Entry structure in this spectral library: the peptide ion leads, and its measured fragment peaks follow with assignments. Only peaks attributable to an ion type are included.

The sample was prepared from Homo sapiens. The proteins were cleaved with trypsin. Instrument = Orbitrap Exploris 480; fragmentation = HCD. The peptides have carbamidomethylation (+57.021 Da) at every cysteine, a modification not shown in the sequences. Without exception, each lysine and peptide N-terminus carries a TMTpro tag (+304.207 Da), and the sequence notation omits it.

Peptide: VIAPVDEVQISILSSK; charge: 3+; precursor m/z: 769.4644
(169.133 4) int PV-CO
(197.128 7) int PV
(201.123 5) int IS
(214.155 5) int QI-CO
(217.082 3) int DE-CO
(228.134 11) int VQ
(242.150 4) int QI
(245.076 19) int DE
(305.214 10) tag ion
(311.171 18) int QIS-H2O
(312.155 35) int PVD
(329.181 4) int QIS
(344.145 5) int VDE
(383.192 4) int APVD
(404.282 16) b1+
(441.197 23) int PVDE
(451.319 39) y1+
(517.366 24) b2+
(538.351 33) y2+
(540.266 4) int PVDEV
(588.403 100) b3+
(607.373 3) y3-H2O+
(625.383 63) y3+
(668.324 5) int PVDEVQ
(720.457 4) y4-H2O+
(738.467 48) y4+
(784.524 38) b5+
(851.553 9) y5+
(899.550 26) b6+
(920.572 3) y6-H2O+
(938.582 22) y6+
(1028.593 56) b7+
(1051.668 5) y7+
(1099.667 3) a8+
(1127.662 37) b8+
(1255.719 8) b9+
ID confidence: firm, 99%

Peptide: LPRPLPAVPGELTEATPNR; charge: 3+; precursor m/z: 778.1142
(158.092 14) y1-NH3+
(175.119 81) y1+
(284.124 25) int PGE
(305.214 70) tag ion
(369.188 25) y3-NH3+
(386.214 17) y3+
(418.298 49) b1+
(487.261 14) y4+
(525.343 33) b7++
(558.299 36) y5+
(574.876 48) b8++
(592.797 18) y11++
(687.341 21) y6+
(716.435 31) b11++
(772.977 14) b12++
(788.388 31) y7+
(888.020 18) b14++
(901.471 24) y8+
(923.540 19) b15++
(958.017 31) y18++
(1049.678 18) b7+
(1087.527 19) y10+
(1120.752 41) a8+
(1148.748 35) b8+
(1184.588 100) y11+
(1451.747 30) y14+
(1661.882 16) y16+
ID confidence: firm, 99%

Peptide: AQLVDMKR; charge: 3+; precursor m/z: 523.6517
(112.087 14) imm R-NH3
(158.092 14) y1-NH3+
(175.118 100) y1+
(305.214 25) tag ion
(369.733 63) y3++
(376.251 29) b1+
(504.309 49) b2+
(590.393 10) y2-NH3+
(617.392 35) b3+
(716.461 13) b4+
(738.459 16) y3+
(831.487 50) b5+
(836.460 18) y4-NH3+
(853.487 9) y4+
(952.554 11) y5+
(1065.641 12) y6+
ID confidence: firm, 99%

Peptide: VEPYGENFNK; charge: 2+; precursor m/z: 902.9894
(120.081 49) imm F
(136.076 25) imm Y
(305.214 90) tag ion
(376.287 36) a1+
(404.282 100) b1+
(451.319 86) y1+
(533.324 85) b2+
(565.362 34) y2+
(712.431 28) y3+
(793.440 24) b4+
(826.472 41) y4+
(850.463 19) b5+
(979.500 17) b6+
(1012.535 45) y6+
(1272.654 84) y8+
(1383.687 23) y9-H2O+
(1401.695 35) y9+
ID confidence: firm, 99%

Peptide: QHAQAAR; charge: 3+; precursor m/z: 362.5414
(110.071 100) imm H
(112.087 10) imm R-NH3
(158.092 9) y1-NH3+
(172.108 2) int AQ-CO
(175.119 31) y1+
(200.103 5) int AQ
(229.129 4) y2-NH3+
(246.155 2) y2+
(271.140 3) int AQA
(285.668 9) b2++
(300.166 3) y3-NH3+
(305.214 15) tag ion
(317.192 9) y3+
(321.187 3) b3++
(327.177 4) y6++
(385.218 2) b4++
(405.277 9) a1+
(427.240 3) y4-H2O+
(428.224 8) y4-NH3+
(433.272 47) b1+
(445.251 20) y4+
(516.288 28) y5+
(570.331 5) b2+
(653.347 11) y6+
ID confidence: firm, 99%